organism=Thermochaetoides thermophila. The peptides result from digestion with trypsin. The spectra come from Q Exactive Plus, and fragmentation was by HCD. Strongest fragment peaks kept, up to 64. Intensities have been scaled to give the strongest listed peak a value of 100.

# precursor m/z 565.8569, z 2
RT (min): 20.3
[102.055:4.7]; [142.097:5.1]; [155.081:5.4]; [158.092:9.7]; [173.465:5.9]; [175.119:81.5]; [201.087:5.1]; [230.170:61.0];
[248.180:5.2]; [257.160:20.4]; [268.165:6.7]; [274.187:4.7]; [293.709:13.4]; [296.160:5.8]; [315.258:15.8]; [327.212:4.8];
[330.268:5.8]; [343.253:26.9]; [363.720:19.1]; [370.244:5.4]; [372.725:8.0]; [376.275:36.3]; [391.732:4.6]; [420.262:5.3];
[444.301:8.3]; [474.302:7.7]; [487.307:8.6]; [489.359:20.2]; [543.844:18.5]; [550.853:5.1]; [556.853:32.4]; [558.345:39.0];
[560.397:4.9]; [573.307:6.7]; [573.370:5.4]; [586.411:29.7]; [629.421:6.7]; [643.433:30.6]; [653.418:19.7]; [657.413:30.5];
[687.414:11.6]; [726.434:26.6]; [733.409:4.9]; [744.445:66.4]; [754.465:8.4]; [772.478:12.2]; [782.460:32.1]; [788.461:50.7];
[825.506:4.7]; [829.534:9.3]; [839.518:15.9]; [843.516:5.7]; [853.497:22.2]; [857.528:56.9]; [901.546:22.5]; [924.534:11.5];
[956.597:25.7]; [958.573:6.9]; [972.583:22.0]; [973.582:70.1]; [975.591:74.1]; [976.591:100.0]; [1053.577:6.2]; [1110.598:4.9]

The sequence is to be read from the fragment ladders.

Precursor m/z = 565.8569, charge = 2+, neutral mass = 1129.699 Da.

Reading from the C-terminal end, the y series starts at water plus a proton (19.018):
y1 175.119: +156.101 = R
y2 274.187: +99.068 = V
y4 474.302: +200.115 = a gap that fits L/I + S, or T + V (order open)
y5 573.370: +99.068 = V
y6 687.414: +114.044 = N
y7 788.461: +101.047 = T
Remainder from the last y ion to MH+: 342.25 = L/I with the terminal +229.16

b-ion ladder, read starting at the N-terminus, from a single proton (1.007):
b1 343.253: +342.246 = L/I with the terminal +229.16
b2 444.301: +101.048 = T
b3 558.345: +114.044 = N
b4 657.413: +99.068 = V
b5 744.445: +87.032 = S
b6 857.528: +113.083 = L/I
b7 956.597: +99.069 = V
Gap from the last b ion to MH+ - H2O: 156.10 = R

For the matched peptide, (tmt)-LTNVSLVR, the calculated mass is 1129.702 Da. Note that the steps do not separate L from I.

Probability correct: 0.99
Labelled peaks:
y1	175.119
b5	744.445
whole tag	230.170
b6	857.528
y7	788.461
b3	558.345
precursor-H2O^2	556.853
b4	657.413
b1	343.253
b5-H2O	726.434
b7	956.597
y2-NH3	257.160
b6-H2O	839.518
a1	315.258
y6	687.414
y1-NH3	158.092
a6	829.534
b2	444.301
y4	474.302
a4	629.421
y5	573.370
y3-NH3	370.244
y2	274.187